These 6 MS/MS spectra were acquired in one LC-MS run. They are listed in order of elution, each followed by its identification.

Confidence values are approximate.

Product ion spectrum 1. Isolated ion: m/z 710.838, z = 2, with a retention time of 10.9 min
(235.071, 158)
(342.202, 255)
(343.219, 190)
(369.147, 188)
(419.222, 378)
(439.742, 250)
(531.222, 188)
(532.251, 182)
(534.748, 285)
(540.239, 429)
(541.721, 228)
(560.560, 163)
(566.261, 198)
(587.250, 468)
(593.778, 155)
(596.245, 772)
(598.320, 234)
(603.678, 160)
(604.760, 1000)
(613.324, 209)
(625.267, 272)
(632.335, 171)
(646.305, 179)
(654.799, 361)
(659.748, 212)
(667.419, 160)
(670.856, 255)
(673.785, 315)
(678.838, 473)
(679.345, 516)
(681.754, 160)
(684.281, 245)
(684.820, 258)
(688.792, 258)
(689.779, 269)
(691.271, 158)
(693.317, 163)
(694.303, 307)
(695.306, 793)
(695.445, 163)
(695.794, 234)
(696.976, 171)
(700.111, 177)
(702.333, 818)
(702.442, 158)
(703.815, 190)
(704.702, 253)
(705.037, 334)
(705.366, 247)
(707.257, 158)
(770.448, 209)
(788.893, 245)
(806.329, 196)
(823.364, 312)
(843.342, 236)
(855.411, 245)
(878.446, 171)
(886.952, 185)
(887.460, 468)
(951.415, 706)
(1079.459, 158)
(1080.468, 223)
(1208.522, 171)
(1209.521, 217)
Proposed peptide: LVEQQQEM(+15.99)GTNK (confidence 99%)
Marked peaks:
(235.071, 158) ?
(342.202, 255) b(3)
(343.219, 190) ?
(369.147, 188) ?
(419.222, 378) y(4)
(439.742, 250) ?
(531.222, 188) ?
(532.251, 182) ?
(534.748, 285) ?
(540.239, 429) y(9) 2+
(541.721, 228) ?
(560.560, 163) ?
(566.261, 198) y(5)
(587.250, 468) ?
(593.778, 155) ?
(596.245, 772) y(10)-NH3 2+
(598.320, 234) b(5)
(603.678, 160) ?
(604.760, 1000) y(10) 2+
(613.324, 209) ?
(625.267, 272) ?
(632.335, 171) ?
(646.305, 179) ?
(654.799, 361) ?
(659.748, 212) ?
(667.419, 160) ?
(670.856, 255) ?
(673.785, 315) ?
(678.838, 473) prec-CH4SO 2+
(679.345, 516) prec-CH4SO 2+ iso1
(681.754, 160) ?
(684.281, 245) ?
(684.820, 258) ?
(688.792, 258) ?
(689.779, 269) ?
(691.271, 158) ?
(693.317, 163) ?
(694.303, 307) ?
(695.306, 793) y(6)
(695.445, 163) ?
(695.794, 234) ?
(696.976, 171) ?
(700.111, 177) ?
(702.333, 818) prec-NH3 2+
(702.442, 158) ?
(703.815, 190) ?
(704.702, 253) ?
(705.037, 334) ?
(705.366, 247) ?
(707.257, 158) ?
(770.448, 209) ?
(788.893, 245) ?
(806.329, 196) y(7)-NH3
(823.364, 312) y(7)
(843.342, 236) ?
(855.411, 245) b(7)
(878.446, 171) ?
(886.952, 185) ?
(887.460, 468) ?
(951.415, 706) y(8)
(1079.459, 158) y(9)
(1080.468, 223) ?
(1208.522, 171) y(10)
(1209.521, 217) y(10) iso1

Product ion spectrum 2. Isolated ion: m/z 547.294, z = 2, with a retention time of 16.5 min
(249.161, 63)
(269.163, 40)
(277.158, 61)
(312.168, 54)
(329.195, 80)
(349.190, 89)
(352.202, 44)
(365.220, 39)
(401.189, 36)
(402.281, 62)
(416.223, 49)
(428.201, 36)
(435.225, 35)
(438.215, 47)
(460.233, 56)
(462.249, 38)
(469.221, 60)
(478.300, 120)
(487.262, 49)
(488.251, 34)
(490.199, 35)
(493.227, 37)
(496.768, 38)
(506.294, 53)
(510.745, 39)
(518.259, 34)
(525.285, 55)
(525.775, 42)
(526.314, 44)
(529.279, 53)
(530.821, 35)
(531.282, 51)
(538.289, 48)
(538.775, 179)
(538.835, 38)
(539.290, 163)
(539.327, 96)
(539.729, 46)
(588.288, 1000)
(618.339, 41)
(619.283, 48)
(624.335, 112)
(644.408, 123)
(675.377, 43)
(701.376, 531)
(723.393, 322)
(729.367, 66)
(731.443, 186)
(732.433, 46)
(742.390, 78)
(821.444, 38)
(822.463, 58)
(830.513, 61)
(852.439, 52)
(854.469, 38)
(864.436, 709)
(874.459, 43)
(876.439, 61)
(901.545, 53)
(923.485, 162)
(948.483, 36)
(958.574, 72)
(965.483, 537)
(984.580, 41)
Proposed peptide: KTYIGAMPGR (confidence 99%)
Marked peaks:
(249.161, 63) ?
(269.163, 40) ?
(277.158, 61) ?
(312.168, 54) y(3)-NH3
(329.195, 80) y(3)
(349.190, 89) ?
(352.202, 44) ?
(365.220, 39) a(3)
(401.189, 36) ?
(402.281, 62) ?
(416.223, 49) ?
(428.201, 36) ?
(435.225, 35) internal-TYIG
(438.215, 47) ?
(460.233, 56) y(4)
(462.249, 38) ?
(469.221, 60) ?
(478.300, 120) a(4)
(487.262, 49) ?
(488.251, 34) ?
(490.199, 35) ?
(493.227, 37) ?
(496.768, 38) ?
(506.294, 53) b(4)
(510.745, 39) ?
(518.259, 34) ?
(525.285, 55) ?
(525.775, 42) ?
(526.314, 44) ?
(529.279, 53) ?
(530.821, 35) ?
(531.282, 51) ?
(538.289, 48) prec-H2O 2+
(538.775, 179) prec-NH3 2+
(538.835, 38) ?
(539.290, 163) ?
(539.327, 96) ?
(539.729, 46) ?
(588.288, 1000) y(6)
(618.339, 41) ?
(619.283, 48) ?
(624.335, 112) ?
(644.408, 123) ?
(675.377, 43) ?
(701.376, 531) y(7)
(723.393, 322) ?
(729.367, 66) ?
(731.443, 186) ?
(732.433, 46) ?
(742.390, 78) ?
(821.444, 38) ?
(822.463, 58) ?
(830.513, 61) ?
(852.439, 52) ?
(854.469, 38) ?
(864.436, 709) y(8)
(874.459, 43) ?
(876.439, 61) ?
(901.545, 53) ?
(923.485, 162) ?
(948.483, 36) ?
(958.574, 72) ?
(965.483, 537) y(9)
(984.580, 41) ?

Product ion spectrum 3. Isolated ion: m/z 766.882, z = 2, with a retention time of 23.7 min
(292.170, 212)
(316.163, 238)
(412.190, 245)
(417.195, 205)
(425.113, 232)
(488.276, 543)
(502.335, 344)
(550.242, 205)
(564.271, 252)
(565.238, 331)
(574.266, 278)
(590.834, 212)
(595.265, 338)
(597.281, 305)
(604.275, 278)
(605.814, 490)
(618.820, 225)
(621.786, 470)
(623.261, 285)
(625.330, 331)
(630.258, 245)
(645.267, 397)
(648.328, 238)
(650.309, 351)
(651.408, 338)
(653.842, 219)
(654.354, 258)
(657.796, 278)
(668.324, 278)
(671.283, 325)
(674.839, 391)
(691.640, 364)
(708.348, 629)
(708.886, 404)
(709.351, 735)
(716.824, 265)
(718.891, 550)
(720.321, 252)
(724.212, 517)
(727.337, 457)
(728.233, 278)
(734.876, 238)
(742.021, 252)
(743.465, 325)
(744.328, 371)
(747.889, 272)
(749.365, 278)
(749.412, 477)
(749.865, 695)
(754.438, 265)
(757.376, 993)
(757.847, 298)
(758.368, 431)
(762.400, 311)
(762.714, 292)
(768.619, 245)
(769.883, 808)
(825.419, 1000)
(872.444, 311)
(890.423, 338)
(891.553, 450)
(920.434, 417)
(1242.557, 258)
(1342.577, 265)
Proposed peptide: ALANSRPDLMMTGR (confidence 90%)
Marked peaks:
(292.170, 212) ?
(316.163, 238) y(3)-NH3
(412.190, 245) y(7) 2+
(417.195, 205) ?
(425.113, 232) ?
(488.276, 543) ?
(502.335, 344) ?
(550.242, 205) ?
(564.271, 252) ?
(565.238, 331) ?
(574.266, 278) ?
(590.834, 212) ?
(595.265, 338) y(5)
(597.281, 305) ?
(604.275, 278) ?
(605.814, 490) ?
(618.820, 225) ?
(621.786, 470) ?
(623.261, 285) ?
(625.330, 331) ?
(630.258, 245) ?
(645.267, 397) ?
(648.328, 238) ?
(650.309, 351) ?
(651.408, 338) ?
(653.842, 219) ?
(654.354, 258) ?
(657.796, 278) ?
(668.324, 278) ?
(671.283, 325) ?
(674.839, 391) ?
(691.640, 364) ?
(708.348, 629) y(6)
(708.886, 404) ?
(709.351, 735) ?
(716.824, 265) ?
(718.891, 550) ?
(720.321, 252) ?
(724.212, 517) ?
(727.337, 457) ?
(728.233, 278) ?
(734.876, 238) ?
(742.021, 252) ?
(743.465, 325) ?
(744.328, 371) ?
(747.889, 272) ?
(749.365, 278) ?
(749.412, 477) ?
(749.865, 695) ?
(754.438, 265) ?
(757.376, 993) ?
(757.847, 298) ?
(758.368, 431) prec-NH3 2+
(762.400, 311) ?
(762.714, 292) ?
(768.619, 245) ?
(769.883, 808) ?
(825.419, 1000) b(8)
(872.444, 311) ?
(890.423, 338) ?
(891.553, 450) ?
(920.434, 417) y(8)
(1242.557, 258) ?
(1342.577, 265) ?

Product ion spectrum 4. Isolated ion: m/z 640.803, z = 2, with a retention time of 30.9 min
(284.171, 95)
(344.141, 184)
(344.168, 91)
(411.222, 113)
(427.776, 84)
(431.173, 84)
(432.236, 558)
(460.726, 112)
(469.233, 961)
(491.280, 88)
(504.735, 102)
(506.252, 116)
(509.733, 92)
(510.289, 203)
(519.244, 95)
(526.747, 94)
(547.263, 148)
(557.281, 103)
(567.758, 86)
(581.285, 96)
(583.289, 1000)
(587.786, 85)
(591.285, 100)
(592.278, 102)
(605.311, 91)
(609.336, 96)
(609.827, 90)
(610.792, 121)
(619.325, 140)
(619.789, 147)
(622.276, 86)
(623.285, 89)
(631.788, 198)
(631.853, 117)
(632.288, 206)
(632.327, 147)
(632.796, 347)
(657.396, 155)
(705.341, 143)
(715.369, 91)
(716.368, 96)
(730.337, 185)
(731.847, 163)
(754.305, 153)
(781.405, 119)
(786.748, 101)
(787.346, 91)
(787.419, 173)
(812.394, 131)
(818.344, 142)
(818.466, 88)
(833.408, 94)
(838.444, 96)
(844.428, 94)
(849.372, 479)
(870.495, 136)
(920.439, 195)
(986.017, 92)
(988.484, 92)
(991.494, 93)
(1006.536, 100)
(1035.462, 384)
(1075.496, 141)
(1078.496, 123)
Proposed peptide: DIDSFRDWAR (confidence 99%)
Marked peaks:
(284.171, 95) ?
(344.141, 184) b(3)
(344.168, 91) ?
(411.222, 113) ?
(427.776, 84) ?
(431.173, 84) b(4)
(432.236, 558) y(3)
(460.726, 112) y(7)-NH3 2+
(469.233, 961) y(7) 2+
(491.280, 88) ?
(504.735, 102) ?
(506.252, 116) ?
(509.733, 92) ?
(510.289, 203) ?
(519.244, 95) ?
(526.747, 94) y(8) 2+
(547.263, 148) y(4)
(557.281, 103) ?
(567.758, 86) ?
(581.285, 96) ?
(583.289, 1000) y(9) 2+
(587.786, 85) ?
(591.285, 100) ?
(592.278, 102) ?
(605.311, 91) ?
(609.336, 96) ?
(609.827, 90) ?
(610.792, 121) ?
(619.325, 140) ?
(619.789, 147) ?
(622.276, 86) ?
(623.285, 89) ?
(631.788, 198) prec-H2O 2+
(631.853, 117) ?
(632.288, 206) prec-NH3 2+
(632.327, 147) ?
(632.796, 347) ?
(657.396, 155) ?
(705.341, 143) ?
(715.369, 91) ?
(716.368, 96) ?
(730.337, 185) ?
(731.847, 163) ?
(754.305, 153) ?
(781.405, 119) ?
(786.748, 101) ?
(787.346, 91) ?
(787.419, 173) ?
(812.394, 131) ?
(818.344, 142) ?
(818.466, 88) ?
(833.408, 94) y(6)-NH3
(838.444, 96) ?
(844.428, 94) ?
(849.372, 479) b(7)
(870.495, 136) ?
(920.439, 195) y(7)-NH3
(986.017, 92) ?
(988.484, 92) ?
(991.494, 93) ?
(1006.536, 100) ?
(1035.462, 384) b(8)
(1075.496, 141) ?
(1078.496, 123) ?

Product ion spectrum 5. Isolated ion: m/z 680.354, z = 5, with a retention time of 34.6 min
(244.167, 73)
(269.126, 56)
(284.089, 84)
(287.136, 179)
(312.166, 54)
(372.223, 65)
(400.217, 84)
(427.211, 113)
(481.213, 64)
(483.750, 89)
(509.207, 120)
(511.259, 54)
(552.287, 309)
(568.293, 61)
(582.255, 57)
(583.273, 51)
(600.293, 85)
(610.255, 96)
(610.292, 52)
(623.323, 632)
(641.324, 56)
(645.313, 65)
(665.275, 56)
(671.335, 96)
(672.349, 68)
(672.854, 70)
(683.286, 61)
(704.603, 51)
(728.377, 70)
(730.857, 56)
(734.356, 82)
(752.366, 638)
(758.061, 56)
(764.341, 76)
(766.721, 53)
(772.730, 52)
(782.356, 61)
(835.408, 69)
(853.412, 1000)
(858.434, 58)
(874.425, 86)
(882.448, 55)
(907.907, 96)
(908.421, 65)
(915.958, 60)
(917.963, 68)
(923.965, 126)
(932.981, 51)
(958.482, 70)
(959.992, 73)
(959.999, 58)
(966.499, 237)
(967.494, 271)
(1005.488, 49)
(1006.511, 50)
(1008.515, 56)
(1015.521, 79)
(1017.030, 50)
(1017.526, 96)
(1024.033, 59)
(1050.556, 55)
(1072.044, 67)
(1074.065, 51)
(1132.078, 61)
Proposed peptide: ATNLALDKQDGPTILVGHSWGGTVITEAGNHPK (confidence 90%)
Marked peaks:
(244.167, 73) y(2)
(269.126, 56) b(3)-H2O
(284.089, 84) ?
(287.136, 179) b(3)
(312.166, 54) y(6) 2+
(372.223, 65) a(4)
(400.217, 84) b(4)
(427.211, 113) y(8) 2+
(481.213, 64) ?
(483.750, 89) y(9) 2+
(509.207, 120) ?
(511.259, 54) ?
(552.287, 309) y(5)
(568.293, 61) ?
(582.255, 57) ?
(583.273, 51) ?
(600.293, 85) ?
(610.255, 96) ?
(610.292, 52) ?
(623.323, 632) y(6)
(641.324, 56) ?
(645.313, 65) ?
(665.275, 56) ?
(671.335, 96) ?
(672.349, 68) ?
(672.854, 70) ?
(683.286, 61) ?
(704.603, 51) ?
(728.377, 70) ?
(730.857, 56) ?
(734.356, 82) y(7)-H2O
(752.366, 638) y(7)
(758.061, 56) ?
(764.341, 76) ?
(766.721, 53) ?
(772.730, 52) ?
(782.356, 61) ?
(835.408, 69) y(8)-H2O
(853.412, 1000) y(8)
(858.434, 58) ?
(874.425, 86) y(17) 2+
(882.448, 55) ?
(907.907, 96) ?
(908.421, 65) ?
(915.958, 60) ?
(917.963, 68) ?
(923.965, 126) y(18) 2+
(932.981, 51) ?
(958.482, 70) ?
(959.992, 73) ?
(959.999, 58) ?
(966.499, 237) y(9)
(967.494, 271) y(9) iso1
(1005.488, 49) ?
(1006.511, 50) b(30) 3+
(1008.515, 56) ?
(1015.521, 79) ?
(1017.030, 50) ?
(1017.526, 96) ?
(1024.033, 59) ?
(1050.556, 55) ?
(1072.044, 67) ?
(1074.065, 51) ?
(1132.078, 61) ?

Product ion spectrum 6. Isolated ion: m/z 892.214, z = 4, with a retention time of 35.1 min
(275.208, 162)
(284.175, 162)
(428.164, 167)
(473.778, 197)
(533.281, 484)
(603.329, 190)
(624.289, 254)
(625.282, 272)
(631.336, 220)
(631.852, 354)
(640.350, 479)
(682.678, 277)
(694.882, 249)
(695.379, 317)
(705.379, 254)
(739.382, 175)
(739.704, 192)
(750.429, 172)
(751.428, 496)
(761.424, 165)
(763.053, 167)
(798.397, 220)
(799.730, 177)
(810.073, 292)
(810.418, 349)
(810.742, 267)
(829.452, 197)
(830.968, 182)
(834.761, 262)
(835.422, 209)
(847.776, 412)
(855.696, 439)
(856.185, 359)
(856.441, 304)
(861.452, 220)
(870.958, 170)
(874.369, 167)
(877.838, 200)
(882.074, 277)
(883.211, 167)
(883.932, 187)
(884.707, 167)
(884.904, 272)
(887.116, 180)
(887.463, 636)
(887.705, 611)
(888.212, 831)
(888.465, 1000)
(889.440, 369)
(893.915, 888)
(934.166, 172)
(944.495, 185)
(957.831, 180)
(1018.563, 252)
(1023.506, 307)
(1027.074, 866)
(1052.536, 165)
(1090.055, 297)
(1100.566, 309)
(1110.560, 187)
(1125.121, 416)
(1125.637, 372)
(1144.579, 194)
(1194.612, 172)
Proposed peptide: IRPNIQLDDITAGIHNNYELHLEQVEQHKK (confidence 90%)
Marked peaks:
(275.208, 162) y(2)
(284.175, 162) ?
(428.164, 167) ?
(473.778, 197) ?
(533.281, 484) b(9) 2+
(603.329, 190) ?
(624.289, 254) ?
(625.282, 272) ?
(631.336, 220) ?
(631.852, 354) b(11)-NH3 2+
(640.350, 479) b(11) 2+
(682.678, 277) y(16) 3+
(694.882, 249) y(11) 2+
(695.379, 317) b(13)-H2O 2+
(705.379, 254) ?
(739.382, 175) y(18) 3+
(739.704, 192) ?
(750.429, 172) y(6)-H2O
(751.428, 496) ?
(761.424, 165) ?
(763.053, 167) y(19) 3+
(798.397, 220) ?
(799.730, 177) ?
(810.073, 292) b(21) 3+
(810.418, 349) ?
(810.742, 267) ?
(829.452, 197) b(15) 2+
(830.968, 182) ?
(834.761, 262) ?
(835.422, 209) ?
(847.776, 412) b(22) 3+
(855.696, 439) ?
(856.185, 359) ?
(856.441, 304) ?
(861.452, 220) ?
(870.958, 170) ?
(874.369, 167) ?
(877.838, 200) ?
(882.074, 277) ?
(883.211, 167) ?
(883.932, 187) ?
(884.707, 167) ?
(884.904, 272) ?
(887.116, 180) ?
(887.463, 636) ?
(887.705, 611) prec-H2O 4+
(888.212, 831) ?
(888.465, 1000) ?
(889.440, 369) y(14)-NH3 2+
(893.915, 888) ?
(934.166, 172) ?
(944.495, 185) ?
(957.831, 180) ?
(1018.563, 252) ?
(1023.506, 307) y(16) 2+
(1027.074, 866) ?
(1052.536, 165) ?
(1090.055, 297) ?
(1100.566, 309) ?
(1110.560, 187) ?
(1125.121, 416) ?
(1125.637, 372) ?
(1144.579, 194) ?
(1194.612, 172) y(20) 2+

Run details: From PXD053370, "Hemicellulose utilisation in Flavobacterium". The sample derives from Flavobacterium sp. F52. Peptides were generated by digestion with trypsin. For these measurements the instrument was Orbitrap Fusion.